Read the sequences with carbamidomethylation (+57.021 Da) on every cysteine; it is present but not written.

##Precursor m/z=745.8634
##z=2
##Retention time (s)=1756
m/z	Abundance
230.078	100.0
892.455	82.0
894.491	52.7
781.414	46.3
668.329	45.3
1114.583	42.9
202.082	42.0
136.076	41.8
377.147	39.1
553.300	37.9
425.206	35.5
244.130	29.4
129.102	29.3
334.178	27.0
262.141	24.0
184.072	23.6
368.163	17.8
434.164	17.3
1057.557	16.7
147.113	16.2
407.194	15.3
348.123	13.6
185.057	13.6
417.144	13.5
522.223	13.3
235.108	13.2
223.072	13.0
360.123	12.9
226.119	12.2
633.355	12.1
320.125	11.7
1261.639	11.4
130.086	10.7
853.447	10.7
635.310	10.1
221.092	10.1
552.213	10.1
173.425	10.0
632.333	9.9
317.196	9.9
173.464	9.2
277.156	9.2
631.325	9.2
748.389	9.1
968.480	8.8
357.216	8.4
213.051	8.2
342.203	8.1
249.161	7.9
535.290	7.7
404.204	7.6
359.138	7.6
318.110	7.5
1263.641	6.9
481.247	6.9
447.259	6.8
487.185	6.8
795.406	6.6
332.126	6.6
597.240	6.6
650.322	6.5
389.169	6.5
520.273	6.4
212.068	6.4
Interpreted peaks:
147.113  y1
262.141  y2
425.206  y3
553.300  y4
668.329  y5
781.414  y6
894.491  y7
1057.557  y8
1114.583  y9
1261.639  y10
631.325  y10 2+
230.078  b2
377.147  b3
434.164  b4
597.240  b5
129.102  y1-H2O
130.086  y1-NH3
244.130  y2-H2O
407.194  y3-H2O
535.290  y4-H2O
650.322  y5-H2O
520.273  y8-H2O 2+
212.068  b2-H2O
213.051  b2-NH3
359.138  b3-H2O
360.123  b3-NH3
417.144  b4-NH3
202.082  a2
221.092  int. GY
249.161  int. YL-CO
277.156  int. YL
320.125  int. DFG
334.178  int. GYL
342.203  int. LID
357.216  int. IDK
368.163  int. FGY
447.259  int. GYLI
481.247  int. FGYL
522.223  int. DKYD
136.076  Y immonium
Likeliest peptide: NDFGYLIDKYDK
Assignment confidence: about even, 50%
Not ruled out: NDFGYIIDKYDK (about even, 50%)

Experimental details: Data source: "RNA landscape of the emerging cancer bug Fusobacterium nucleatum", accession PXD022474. Origin (species): Fusobacterium nucleatum subsp. nucleatum ATCC 23726. The study maps the RNA landscape of Fusobacterium nucleatum and tests the regulatory sRNA FoxI by proteomics. Total protein or outer membrane fractions were analysed from bacteria carrying an empty vector, a FoxI overexpression plasmid, or a plasmid expressing the mutant FoxI-3C, with a gel region of interest analysed. Cleaved with trypsin. MS2 spectra: HCD, acquired on Orbitrap Fusion.